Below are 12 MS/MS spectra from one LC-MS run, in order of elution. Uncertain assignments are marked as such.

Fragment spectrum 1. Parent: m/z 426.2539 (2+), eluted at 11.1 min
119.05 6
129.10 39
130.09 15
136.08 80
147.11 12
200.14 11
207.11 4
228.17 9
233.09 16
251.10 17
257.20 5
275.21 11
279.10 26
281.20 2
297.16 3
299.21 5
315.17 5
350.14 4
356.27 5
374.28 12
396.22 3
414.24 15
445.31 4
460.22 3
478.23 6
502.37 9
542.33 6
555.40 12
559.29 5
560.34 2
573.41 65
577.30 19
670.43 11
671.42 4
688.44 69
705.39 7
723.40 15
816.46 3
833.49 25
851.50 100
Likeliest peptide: no reliable match

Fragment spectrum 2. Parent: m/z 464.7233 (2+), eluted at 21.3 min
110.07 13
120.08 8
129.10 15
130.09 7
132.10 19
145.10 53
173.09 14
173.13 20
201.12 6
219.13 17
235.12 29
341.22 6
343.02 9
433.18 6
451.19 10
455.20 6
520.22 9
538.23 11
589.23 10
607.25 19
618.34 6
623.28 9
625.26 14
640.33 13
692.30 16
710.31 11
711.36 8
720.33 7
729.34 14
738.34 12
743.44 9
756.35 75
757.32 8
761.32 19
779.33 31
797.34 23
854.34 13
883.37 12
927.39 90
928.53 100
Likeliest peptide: TAPHSESSL
Confidence: 0.99
Next best: none in contention
Assigned peaks:
y(7)	756.35
a(2)	145.10
b(8)-H2O	779.33
b(8)	797.34
y(1)	132.10
y(2)	219.13
b(7)-H2O	692.30
b(2)	173.09
internal PHSESS	625.26
imm. H	110.07
y(7)-H2O	738.34
internal PHSES	538.23
b(7)	710.31
internal PHSE	451.19
b(6)	623.28
y(2)-H2O	201.12

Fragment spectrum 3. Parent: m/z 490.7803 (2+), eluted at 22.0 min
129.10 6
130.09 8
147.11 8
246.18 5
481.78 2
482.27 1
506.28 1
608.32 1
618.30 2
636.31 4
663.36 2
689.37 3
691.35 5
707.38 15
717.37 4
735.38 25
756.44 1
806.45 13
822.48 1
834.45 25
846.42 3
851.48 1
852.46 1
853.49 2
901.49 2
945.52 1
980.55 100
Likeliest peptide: GTGRYTVVK
Confidence: 0.99
Next best: none in contention
Assigned peaks:
parent	980.55
b(7)	735.38
b(8)	834.45
a(7)	707.38
a(8)	806.45
y(1)	147.11
y(1)-NH3	130.09
y(1)-H2O	129.10
y(2)	246.18
b(7)-H2O	717.37
b(6)	636.31
parent-H2O++	481.78
b(6)-H2O	618.30
a(6)	608.32
parent-NH3++	482.27
y(7)	822.48

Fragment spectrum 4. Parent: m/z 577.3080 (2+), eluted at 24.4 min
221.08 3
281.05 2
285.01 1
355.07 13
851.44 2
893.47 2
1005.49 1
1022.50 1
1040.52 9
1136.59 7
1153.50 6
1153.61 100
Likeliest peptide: RSNEHIREL
Confidence: 0.90
Next best: none in contention
Assigned peaks:
parent	1153.61
b(7)	893.47
b(8)	1022.50
b(8)-NH3	1005.49

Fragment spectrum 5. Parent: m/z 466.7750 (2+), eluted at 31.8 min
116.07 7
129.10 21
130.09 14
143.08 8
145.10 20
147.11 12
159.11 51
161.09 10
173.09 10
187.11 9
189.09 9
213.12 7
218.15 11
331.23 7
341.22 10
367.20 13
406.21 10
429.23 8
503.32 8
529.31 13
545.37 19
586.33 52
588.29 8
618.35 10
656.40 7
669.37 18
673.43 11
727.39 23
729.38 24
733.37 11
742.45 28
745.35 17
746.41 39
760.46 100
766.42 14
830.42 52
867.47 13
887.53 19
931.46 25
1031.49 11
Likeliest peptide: ATSQTLLAK
Confidence: 0.99
Next best: none in contention
Assigned peaks:
y(7)	760.46
y(7)-H2O	742.45
y(1)-H2O	129.10
a(2)	145.10
y(5)	545.37
y(1)-NH3	130.09
y(1)	147.11
y(2)	218.15
y(6)	673.43
b(2)	173.09
y(6)-NH3	656.40
y(3)	331.23

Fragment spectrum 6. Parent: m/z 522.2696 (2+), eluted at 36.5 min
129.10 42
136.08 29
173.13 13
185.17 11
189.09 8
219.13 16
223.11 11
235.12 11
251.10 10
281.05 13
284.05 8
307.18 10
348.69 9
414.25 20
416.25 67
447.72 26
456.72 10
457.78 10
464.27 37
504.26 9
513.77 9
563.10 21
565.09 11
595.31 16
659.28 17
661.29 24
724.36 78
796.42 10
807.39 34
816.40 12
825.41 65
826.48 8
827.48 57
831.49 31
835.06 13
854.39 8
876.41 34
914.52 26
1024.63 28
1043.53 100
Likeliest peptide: RVAHMETSL
Confidence: 0.98
Next best: none in contention
Assigned peaks:
parent	1043.53
b(6)	724.36
b(7)	825.41
b(4)	464.27
b(7)-H2O	807.39
b(8)-H2O++	447.72
b(5)	595.31
y(2)	219.13
b(8)++	456.72

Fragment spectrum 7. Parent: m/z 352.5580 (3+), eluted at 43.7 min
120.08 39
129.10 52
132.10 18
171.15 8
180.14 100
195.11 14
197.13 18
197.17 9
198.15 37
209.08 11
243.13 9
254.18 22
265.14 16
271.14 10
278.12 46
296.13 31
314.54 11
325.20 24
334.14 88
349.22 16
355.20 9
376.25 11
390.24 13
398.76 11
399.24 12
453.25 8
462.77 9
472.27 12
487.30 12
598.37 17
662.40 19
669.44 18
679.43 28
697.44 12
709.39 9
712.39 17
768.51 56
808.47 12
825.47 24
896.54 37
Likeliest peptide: KINNKVVQL
Confidence: 0.90
Next best: none in contention
Assigned peaks:
b(6)-H2O	679.43
y(1)	132.10
a(6)	669.44
b(5)	598.37
b(6)++	349.22
b(7)-NH3++	390.24
b(6)	697.44
b(7)++	398.76
y(2)-NH3	243.13
b(4)-NH3	453.25

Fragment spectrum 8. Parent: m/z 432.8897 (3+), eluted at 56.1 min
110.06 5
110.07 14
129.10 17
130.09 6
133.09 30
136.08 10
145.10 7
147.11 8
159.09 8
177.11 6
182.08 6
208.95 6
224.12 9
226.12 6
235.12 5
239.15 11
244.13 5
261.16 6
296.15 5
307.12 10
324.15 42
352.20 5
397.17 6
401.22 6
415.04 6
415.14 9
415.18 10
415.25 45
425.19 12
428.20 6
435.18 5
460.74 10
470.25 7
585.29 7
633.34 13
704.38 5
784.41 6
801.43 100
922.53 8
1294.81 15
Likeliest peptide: ATWHPAAGMLNK
Confidence: 0.90
Next best: none in contention
Assigned peaks:
y(8)	801.43
y(1)-H2O	129.10
imm. H	110.07
y(6)	633.34
internal TWH	425.19
imm. W	159.09
y(1)	147.11
a(2)	145.10
y(1)-NH3	130.09
internal PAAGM	428.20
y(8)++	401.22
y(8)-NH3	784.41
y(2)	261.16
y(7)	704.38
y(2)-NH3	244.13

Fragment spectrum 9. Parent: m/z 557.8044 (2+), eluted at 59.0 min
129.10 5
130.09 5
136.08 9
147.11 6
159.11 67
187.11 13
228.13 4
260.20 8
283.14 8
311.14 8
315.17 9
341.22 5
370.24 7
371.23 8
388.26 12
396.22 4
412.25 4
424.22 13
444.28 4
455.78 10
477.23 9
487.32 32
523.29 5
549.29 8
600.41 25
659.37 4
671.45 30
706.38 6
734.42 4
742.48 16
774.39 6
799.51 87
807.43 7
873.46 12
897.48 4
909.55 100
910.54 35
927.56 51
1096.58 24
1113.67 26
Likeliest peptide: QLVDLHARY
Confidence: 0.90
Next best: none in contention
Assigned peaks:
y(7)	873.46
imm. Y	136.08
parent-NH3++	549.29
b(6)	706.38
y(6)	774.39
b(3)	341.22
y(5)	659.37
Probably co-isolated: SVQGAALVQIK/2 at m/z 557.34, with y(1) 147.11, b(2) 187.11, y(2) 260.20, b(3) 315.17, y(3) 388.26, y(4) 487.32, y(5) 600.41, y(6) 671.45, y(7) 742.48, y(8) 799.51, y(9) 927.56

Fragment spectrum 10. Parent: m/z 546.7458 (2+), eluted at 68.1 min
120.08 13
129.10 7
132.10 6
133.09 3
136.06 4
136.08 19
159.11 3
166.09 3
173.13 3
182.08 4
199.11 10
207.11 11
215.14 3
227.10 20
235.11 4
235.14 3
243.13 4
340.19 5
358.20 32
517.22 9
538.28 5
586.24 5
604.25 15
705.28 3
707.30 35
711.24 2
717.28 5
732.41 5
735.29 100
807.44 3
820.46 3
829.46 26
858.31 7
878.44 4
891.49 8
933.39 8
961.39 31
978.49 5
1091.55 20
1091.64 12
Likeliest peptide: RNMDSMPEL
Confidence: 0.99
Next best: none in contention
Assigned peaks:
b(6)	735.29
a(6)	707.30
y(3)	358.20
b(8)	961.39
internal PE	227.10
b(5)	604.25
internal PE-CO	199.11
b(4)	517.22
a(8)	933.39
y(1)	132.10
b(6)-H2O	717.28
b(5)-H2O	586.24
y(3)-H2O	340.19
y(2)-H2O	243.13

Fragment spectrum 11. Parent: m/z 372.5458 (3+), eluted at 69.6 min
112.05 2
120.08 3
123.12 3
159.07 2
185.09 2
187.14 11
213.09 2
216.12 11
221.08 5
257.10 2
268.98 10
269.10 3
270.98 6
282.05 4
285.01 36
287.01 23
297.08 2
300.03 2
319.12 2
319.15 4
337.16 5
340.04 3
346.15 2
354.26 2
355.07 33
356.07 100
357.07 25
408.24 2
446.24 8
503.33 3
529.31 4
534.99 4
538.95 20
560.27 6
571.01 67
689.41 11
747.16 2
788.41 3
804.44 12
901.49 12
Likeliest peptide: TLPDWKRSL
Confidence: 0.90
Next best: none in contention
Assigned peaks:
y(7)	901.49
y(6)	804.44
a(2)	187.14
y(5)	689.41
y(4)	503.33

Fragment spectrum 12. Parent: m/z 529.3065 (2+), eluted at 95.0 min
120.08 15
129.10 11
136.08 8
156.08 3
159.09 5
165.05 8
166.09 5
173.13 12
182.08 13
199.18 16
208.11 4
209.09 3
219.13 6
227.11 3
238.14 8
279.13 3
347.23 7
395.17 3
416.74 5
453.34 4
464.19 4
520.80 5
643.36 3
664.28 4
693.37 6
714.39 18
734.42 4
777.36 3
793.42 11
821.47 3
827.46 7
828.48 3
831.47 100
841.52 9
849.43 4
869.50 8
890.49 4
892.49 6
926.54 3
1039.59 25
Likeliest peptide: QPWSLVKSL
Confidence: 0.90
Next best: none in contention
Assigned peaks:
y(3)	347.23
b(6)-H2O	693.37
y(2)	219.13
imm. W	159.09
b(2)-H2O	208.11
b(7)-H2O	821.47
b(3)-NH3	395.17
b(2)-NH3	209.09

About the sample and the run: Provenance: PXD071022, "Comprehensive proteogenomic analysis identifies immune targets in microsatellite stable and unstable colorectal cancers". organism=Homo sapiens. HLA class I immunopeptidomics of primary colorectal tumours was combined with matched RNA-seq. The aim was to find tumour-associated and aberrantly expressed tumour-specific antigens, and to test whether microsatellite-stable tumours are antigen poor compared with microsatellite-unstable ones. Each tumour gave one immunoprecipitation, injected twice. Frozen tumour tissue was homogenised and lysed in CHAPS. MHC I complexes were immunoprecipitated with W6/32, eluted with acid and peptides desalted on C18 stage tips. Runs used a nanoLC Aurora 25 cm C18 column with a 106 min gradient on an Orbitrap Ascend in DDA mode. The sample: material: primary tumor tissue (colon); clinical group: colorectal adenocarcinoma; extract: HLA class I peptides (W6/32 immunoprecipitation). The samples were not digested with a protease. Analysis was carried out on Orbitrap Ascend.